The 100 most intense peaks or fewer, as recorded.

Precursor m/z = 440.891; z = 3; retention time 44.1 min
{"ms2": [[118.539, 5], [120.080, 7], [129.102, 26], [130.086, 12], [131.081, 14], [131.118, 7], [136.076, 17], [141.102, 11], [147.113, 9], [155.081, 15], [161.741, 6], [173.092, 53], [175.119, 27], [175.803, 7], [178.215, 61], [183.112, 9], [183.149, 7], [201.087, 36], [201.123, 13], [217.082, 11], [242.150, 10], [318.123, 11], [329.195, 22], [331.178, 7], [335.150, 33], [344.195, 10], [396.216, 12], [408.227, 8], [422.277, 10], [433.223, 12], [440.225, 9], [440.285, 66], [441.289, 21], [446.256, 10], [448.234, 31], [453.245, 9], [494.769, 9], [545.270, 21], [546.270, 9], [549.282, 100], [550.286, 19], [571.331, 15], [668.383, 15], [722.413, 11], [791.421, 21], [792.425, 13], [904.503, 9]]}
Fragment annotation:
a2: 173.092
y1: 175.119
b2: 201.087
int(TD): 217.082
y2-NH3: 318.123
y2: 335.150
int(K(+114.04)T): 344.195
y5^2: 396.216
y3: 448.234
y4: 549.282
y4 iso1: 550.286
y5: 791.421
y5 iso1: 792.425
y6: 904.503
Hits: {"AETDLK(+114.04)TIC(+57.02)R": "very high, 99%"}
Mods: a diglycine remnant of ubiquitin on K6 and carbamidomethylation on C9
Chemical formula: C53H93N17O20S
Protein match: DNA polymerase epsilon catalytic subunit A (POLE, Q07864)
Protein positions: 1557-1566
Organism: Homo sapiens
Order not shown by the fragments: A1-E2, T3-D4

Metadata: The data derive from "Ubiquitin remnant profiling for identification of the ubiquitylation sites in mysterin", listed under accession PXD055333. The biological material was derived from Homo sapiens. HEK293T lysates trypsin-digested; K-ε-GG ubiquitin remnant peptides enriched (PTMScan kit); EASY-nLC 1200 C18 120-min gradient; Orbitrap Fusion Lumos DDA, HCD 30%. Sample details: strain: HEK293T; material: cells; genotype: mysterin RZ finger mutant (H4509A) overexpression; extract: K-ε-GG ubiquitin remnant peptide enrichment. Enzyme: trypsin. The peptide ions were fragmented by HCD; the mass spectrometer was Orbitrap Fusion Lumos.